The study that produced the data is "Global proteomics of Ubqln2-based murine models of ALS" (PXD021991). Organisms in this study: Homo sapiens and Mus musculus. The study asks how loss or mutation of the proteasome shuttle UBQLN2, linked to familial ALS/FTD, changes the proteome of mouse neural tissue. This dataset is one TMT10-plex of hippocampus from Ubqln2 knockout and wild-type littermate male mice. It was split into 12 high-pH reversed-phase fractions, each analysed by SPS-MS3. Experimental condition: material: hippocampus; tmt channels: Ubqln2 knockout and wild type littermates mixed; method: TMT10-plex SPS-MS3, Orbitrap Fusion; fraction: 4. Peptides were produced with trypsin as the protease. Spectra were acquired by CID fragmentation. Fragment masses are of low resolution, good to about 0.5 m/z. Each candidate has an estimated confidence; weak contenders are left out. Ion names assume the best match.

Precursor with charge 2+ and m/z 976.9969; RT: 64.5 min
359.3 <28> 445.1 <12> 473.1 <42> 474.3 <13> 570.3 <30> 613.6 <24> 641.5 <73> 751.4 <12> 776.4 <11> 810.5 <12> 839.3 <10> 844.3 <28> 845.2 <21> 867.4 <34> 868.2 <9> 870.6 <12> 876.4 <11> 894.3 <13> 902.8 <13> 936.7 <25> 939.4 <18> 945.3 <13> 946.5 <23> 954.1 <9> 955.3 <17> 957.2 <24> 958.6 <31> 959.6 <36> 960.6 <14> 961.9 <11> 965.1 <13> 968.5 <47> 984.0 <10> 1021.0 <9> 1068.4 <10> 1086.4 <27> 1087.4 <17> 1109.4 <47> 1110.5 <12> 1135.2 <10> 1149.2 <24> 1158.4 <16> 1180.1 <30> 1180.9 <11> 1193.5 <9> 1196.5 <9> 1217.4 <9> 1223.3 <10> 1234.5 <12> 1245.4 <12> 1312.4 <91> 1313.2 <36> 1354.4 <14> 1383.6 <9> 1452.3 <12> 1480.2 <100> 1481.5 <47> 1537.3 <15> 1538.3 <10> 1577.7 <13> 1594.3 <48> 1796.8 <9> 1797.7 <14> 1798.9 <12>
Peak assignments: 844.3 = y7 | 1086.4 = y9 +LE | 1312.4 = y11 +PE | 1383.6 = y12 +A | 1594.3 = y14 +NP | 359.3 = b1 +[+229.1629]-E | 473.1 = b2 +N | 570.3 = b3 +P | 641.5 = b4 +A | 867.4 = b6 +PE | 1109.4 = b8 +LE | 955.3 = y8-H2O | 1068.4 = y9-H2O | 1577.7 = y14-NH3 | 445.1 = a2 | 839.3 = a6 | 1087.4 = y9 isotope | 1110.5 = b8 isotope | 1313.2 = y11 isotope
ID: [+229.1629]-ENPAPELENGQEQLR
Assignment confidence: 99%
Other contenders: none close
Modified residues: a TMT 6/10/11-plex tag on the N-terminus | Molecular formula: C79[13C]4H134N23[15N]O30 | Intensity explained: 42% | Cleavages seen: 6 of 14 | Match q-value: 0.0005 | Organism: Mus musculus